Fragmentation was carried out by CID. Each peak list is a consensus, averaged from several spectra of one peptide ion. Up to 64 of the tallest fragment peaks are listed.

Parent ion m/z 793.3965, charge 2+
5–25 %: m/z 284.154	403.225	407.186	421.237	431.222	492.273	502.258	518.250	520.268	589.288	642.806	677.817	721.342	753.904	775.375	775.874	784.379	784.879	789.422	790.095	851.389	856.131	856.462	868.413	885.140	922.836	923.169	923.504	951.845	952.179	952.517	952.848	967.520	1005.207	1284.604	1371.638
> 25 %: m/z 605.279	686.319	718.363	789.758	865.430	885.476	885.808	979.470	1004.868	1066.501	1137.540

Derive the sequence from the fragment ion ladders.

The 2+ precursor ion, m/z 793.3965, has neutral mass 1584.778 Da.

The y-ion series, read from the C-terminus, with a start of 19.018 (water plus a proton):
y? 403.225: +384.207 = a gap that this step does not resolve
y? 518.250: +115.025 = D
y? 605.279: +87.029 = S
y? 718.363: +113.084 = L/I
y? 865.430: +147.067 = F
y? 979.470: +114.040 = N
y? 1066.501: +87.031 = S
y? 1137.540: +71.039 = A
y? 1284.604: +147.064 = F
y? 1371.638: +87.034 = S
Step from the last y ion to MH+: 214.15 = a mass that would fit L/I + T

b ladder as read from the N-terminus, with a proton (1.007) as the base:
b? 520.268: +519.261 = a gap that this step does not resolve
b? 721.342: +201.074 = a mass that would fit N + S
b? 868.413: +147.071 = F

What the steps support is [214.15]SFASNFLSD[384.207]; they leave the rest open. Mass does not tell L from I, so L stands for either.

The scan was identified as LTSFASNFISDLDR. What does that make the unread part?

- LT: calculated 214.132, observed 214.15
- LDR: calculated 384.212, observed 384.207
Whole peptide: calculated 1584.778 Da, measured 1584.778.

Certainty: 99%
Fragment annotation: {"403.225": "y3", "518.250": "y4", "605.279": "y5", "718.363": "y6", "865.430": "y7", "979.470": "y8", "1066.501": "y9", "1137.540": "y10", "1284.604": "y11", "642.806": "y11(2+)", "1371.638": "y12", "686.319": "y12(2+)", "520.268": "b5", "721.342": "b7", "868.413": "b8", "284.154": "b3-18", "431.222": "b4-18", "502.258": "b5-18", "589.288": "b6-18", "851.389": "b8-17", "492.273": "a5", "784.379": "p-18(2+)", "784.879": "p-17(2+)", "407.186": "int TSFA"}